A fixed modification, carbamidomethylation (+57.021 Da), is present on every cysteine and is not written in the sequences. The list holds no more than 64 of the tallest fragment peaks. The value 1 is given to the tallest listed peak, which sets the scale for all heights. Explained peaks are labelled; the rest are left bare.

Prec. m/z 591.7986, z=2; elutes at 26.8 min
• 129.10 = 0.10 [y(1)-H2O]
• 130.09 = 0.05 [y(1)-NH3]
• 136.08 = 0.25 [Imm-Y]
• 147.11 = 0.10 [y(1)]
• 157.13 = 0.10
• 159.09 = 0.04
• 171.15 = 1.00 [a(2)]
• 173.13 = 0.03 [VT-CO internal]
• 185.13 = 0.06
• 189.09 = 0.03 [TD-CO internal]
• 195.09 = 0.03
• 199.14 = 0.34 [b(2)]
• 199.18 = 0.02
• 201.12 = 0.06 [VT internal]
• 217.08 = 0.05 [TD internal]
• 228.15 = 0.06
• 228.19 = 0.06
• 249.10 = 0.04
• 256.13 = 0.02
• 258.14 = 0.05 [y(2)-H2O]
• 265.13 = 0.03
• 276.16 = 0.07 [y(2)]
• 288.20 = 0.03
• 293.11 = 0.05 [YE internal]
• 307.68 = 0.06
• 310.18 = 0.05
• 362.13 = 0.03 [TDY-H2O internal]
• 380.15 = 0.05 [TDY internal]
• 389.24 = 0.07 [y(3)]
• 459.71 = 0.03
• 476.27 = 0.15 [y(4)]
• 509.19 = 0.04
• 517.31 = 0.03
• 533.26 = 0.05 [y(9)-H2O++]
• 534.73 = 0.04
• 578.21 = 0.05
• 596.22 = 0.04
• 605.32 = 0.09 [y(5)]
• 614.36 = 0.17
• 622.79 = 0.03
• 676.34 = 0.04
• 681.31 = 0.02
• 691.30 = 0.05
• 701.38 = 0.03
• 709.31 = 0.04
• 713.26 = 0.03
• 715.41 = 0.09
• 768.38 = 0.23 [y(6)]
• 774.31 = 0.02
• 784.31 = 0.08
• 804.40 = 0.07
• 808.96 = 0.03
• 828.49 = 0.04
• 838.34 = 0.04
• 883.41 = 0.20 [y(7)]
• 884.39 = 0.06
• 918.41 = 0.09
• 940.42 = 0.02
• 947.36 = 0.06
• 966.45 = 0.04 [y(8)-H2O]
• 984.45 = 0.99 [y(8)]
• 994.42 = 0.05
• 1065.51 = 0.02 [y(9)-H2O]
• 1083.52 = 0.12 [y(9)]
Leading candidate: VVTDYESLEK
Reliability: 0.99
Monoisotopic mass: 1181.5816 Da; Explained intensity: 69%; Measured neutral mass: 1181.583 Da

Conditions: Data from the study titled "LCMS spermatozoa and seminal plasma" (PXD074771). Biological source: Equus caballus. Paired proteomic comparison of seminal plasma and spermatozoa fractions obtained from the same ejaculates of adult stallions. The aim is to compare abundance-based functional specialization between the two semen compartments. Conditions of this sample: material: seminal plasma. Peptides were produced with trypsin as the protease. Fragmentation by HCD; spectra measured on Q Exactive HF.